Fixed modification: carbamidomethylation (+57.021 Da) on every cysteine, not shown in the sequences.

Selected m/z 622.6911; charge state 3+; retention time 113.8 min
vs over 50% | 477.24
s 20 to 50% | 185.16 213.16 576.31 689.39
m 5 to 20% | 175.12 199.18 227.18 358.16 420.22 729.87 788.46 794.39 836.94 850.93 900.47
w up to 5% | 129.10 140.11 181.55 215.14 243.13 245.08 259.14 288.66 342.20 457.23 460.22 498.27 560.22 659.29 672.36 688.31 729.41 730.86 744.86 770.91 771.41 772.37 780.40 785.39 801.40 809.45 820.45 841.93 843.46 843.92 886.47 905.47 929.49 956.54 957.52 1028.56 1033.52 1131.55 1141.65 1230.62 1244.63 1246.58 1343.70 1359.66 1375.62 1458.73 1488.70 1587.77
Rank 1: LLVGVDEK(prop)LNPEDIKK
Probability: 0.35
Measured neutral mass: 1865.051 Da
Peak identities:
  129.10 y1-H2O
  199.18 a2
  227.18 b2
  729.41 y6
  770.91 y13++
  771.41 y13++ 13C
  820.45 y14++
  843.46 y7
  956.54 y8

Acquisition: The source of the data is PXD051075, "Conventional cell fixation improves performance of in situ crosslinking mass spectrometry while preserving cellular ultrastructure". The study covers Escherichia coli and Homo sapiens. Proteins were subjected to digestion with trypsin. Fragmentation was carried out by HCD, with Orbitrap Eclipse as the instrument.